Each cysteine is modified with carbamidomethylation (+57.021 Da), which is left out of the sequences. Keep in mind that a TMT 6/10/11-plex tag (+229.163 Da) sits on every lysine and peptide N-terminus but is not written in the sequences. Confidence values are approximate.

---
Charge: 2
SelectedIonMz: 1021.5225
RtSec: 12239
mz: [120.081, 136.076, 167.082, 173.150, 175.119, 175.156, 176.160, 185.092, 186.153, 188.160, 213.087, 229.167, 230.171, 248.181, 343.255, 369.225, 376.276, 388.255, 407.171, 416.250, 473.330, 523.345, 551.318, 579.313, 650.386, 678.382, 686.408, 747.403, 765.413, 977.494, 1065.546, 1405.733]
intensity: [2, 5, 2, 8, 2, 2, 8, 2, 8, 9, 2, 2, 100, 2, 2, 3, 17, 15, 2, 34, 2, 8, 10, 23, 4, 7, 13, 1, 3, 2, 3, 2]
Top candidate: WYVSPDTYDYFK - firm
Chemical formula: C94[13C]8H138N16[15N]2O26; Calculated mass: 2041.0239 Da; Share of listed intensity explained: 83%; Backbone bonds with an ion: 8 of 11; Organism: Emiliania huxleyi; Measured neutral mass: 2041.030 Da
Peak labels:
- y1, 376.276
- y2, 523.345
- y3, 686.408
- y6, 1065.546
- b1, 416.250
- b2, 579.313
- b3, 678.382
- b4, 765.413
- b6, 977.494
- b4-H2O, 747.403
- a1, 388.255
- a2, 551.318
- a3, 650.386
- SP-H2O internal, 167.082
- SP internal, 185.092
- PD internal, 213.087
- immonium F, 120.081
- immonium Y, 136.076
- whole tag, 230.171

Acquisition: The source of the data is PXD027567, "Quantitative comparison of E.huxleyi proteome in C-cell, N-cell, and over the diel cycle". Species: Emiliania huxleyi. Digestion enzyme: trypsin. Mass spectrometer: Q Exactive HF. Fragmentation method: HCD.